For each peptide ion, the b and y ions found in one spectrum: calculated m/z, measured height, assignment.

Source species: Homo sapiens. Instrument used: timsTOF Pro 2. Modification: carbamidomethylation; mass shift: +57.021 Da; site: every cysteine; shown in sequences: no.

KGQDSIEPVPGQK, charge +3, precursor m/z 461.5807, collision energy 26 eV
275.17 18 y2
313.19 19 y6(2+)
314.18 14 b3
315.17 16 b6(2+)
332.19 37 y3
379.69 30 b7(2+)
429.21 21 b4
429.25 100 y4
516.24 60 b5
528.31 9 y5
625.37 35 y6
629.33 30 b6
754.41 14 y7
758.37 64 b7
855.42 10 b8
867.49 12 y8
954.49 8 b9

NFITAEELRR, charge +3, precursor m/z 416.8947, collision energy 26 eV
222.66 7 y3(2+)
262.12 8 b2
287.18 7 y4(2+)
331.22 5 y2
351.70 24 y5(2+)
375.20 6 b3
387.22 31 y6(2+)
437.74 100 y7(2+)
444.30 12 y3
494.28 76 y8(2+)
547.29 12 b5
567.82 31 y9(2+)
573.35 20 y4
702.39 12 y5
773.43 15 y6
874.47 20 y7

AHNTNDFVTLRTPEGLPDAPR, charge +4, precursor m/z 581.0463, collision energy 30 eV
278.15 100 y5(2+)
323.15 48 b3
343.21 52 y3
400.67 67 b7(2+)
458.24 54 y4
538.24 26 b5
555.29 97 y5
557.27 51 b10(2+)
604.82 56 y11(2+)
635.32 32 b11(2+)
653.26 51 b6
661.36 57 y12(2+)
711.89 84 y13(2+)
725.39 38 y7
761.42 68 y14(2+)
798.89 35 b14(2+)
800.33 57 b7
827.40 10 b15(2+)
834.96 86 y15(2+)
899.40 59 b8
1052.54 10 y10

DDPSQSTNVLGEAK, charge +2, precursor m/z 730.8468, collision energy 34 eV
218.15 20 y2
328.11 25 b3
347.19 40 y3
404.21 58 y4
415.15 26 b4
517.30 87 y5
543.20 57 b5
616.37 10 y6
630.24 55 b6
730.41 42 y7
731.28 6 b7
831.46 52 y8
918.49 100 y9
944.40 29 b9
1046.55 46 y10
1057.48 12 b10
1114.50 10 b11
1133.58 41 y11
1230.63 24 y12

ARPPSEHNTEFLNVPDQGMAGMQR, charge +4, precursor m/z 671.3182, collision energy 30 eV
388.20 37 b7(2+)
491.24 56 y4
495.74 41 b9(2+)
545.74 88 y10(2+)
560.26 100 b10(2+)
562.28 68 y5
595.28 40 y11(2+)
633.80 80 b11(2+)
638.33 25 b6
652.30 59 y12(2+)
690.34 47 b12(2+)
693.32 54 y6
747.36 47 b13(2+)
750.34 33 y7
775.38 34 b7
796.89 38 b14(2+)
878.40 39 y8
993.42 31 y9
995.47 17 b18(2+)
1090.48 51 y10
1119.52 18 b10
1266.59 10 b11
1379.67 13 b12

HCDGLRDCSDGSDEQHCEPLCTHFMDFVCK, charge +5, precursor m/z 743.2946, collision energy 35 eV
298.10 19 b2
307.14 69 y2
406.21 32 y3
413.12 27 b3
470.15 44 b4
507.70 25 b8(2+)
542.24 38 y8(2+)
551.21 23 b9(2+)
553.28 46 y4
583.23 14 b5
592.77 59 y9(2+)
608.73 44 b10(2+)
637.24 28 b11(2+)
668.31 39 y5
672.78 24 y10(2+)
680.75 30 b12(2+)
738.27 100 b13(2+)
739.33 24 b6
777.85 40 y12(2+)
799.35 26 y6
802.79 48 b14(2+)
842.37 13 y13(2+)
854.36 25 b7
866.82 95 b15(2+)
922.39 48 y14(2+)
935.35 34 b16(2+)
946.42 71 y7
990.91 28 y15(2+)
1014.39 14 b8
1015.36 21 b17(2+)
1079.88 18 b18(2+)
1083.47 49 y8
1101.42 10 b9
1184.52 22 y9
1184.95 19 b20(2+)
1264.97 21 b21(2+)
1315.49 26 b22(2+)
1457.56 15 b24(2+)
1554.69 9 y12

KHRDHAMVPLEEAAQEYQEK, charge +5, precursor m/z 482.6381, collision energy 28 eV
276.16 11 y2
284.14 20 y4(2+)
337.68 29 b5(2+)
373.20 28 b6(2+)
404.21 21 y3
422.26 13 b3
438.72 62 b7(2+)
488.25 100 b8(2+)
536.78 28 b9(2+)
537.29 42 b4
567.28 65 y4
593.32 37 b10(2+)
657.84 42 b11(2+)
674.35 19 b5
696.32 14 y5
722.36 44 b12(2+)
745.39 18 b6
757.88 24 b13(2+)
824.38 19 y6
876.43 38 b7
895.42 13 y7
966.45 10 y8
975.49 22 b8
1185.63 11 b10
1314.67 20 b11

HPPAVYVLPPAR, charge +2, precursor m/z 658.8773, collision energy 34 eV
235.12 67 b2
403.21 49 b4
440.26 47 y4
553.35 14 y5
652.41 100 y6
665.34 31 b6
764.41 44 b7
815.48 34 y7
914.55 37 y8
985.58 39 y9
1082.64 37 y10
1179.69 40 y11

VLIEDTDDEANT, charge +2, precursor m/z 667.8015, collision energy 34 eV
326.24 100 b3
455.29 52 b4
570.31 42 b5
671.36 48 b6
786.39 17 b7
901.41 18 b8
1030.46 32 b9
1101.49 30 b10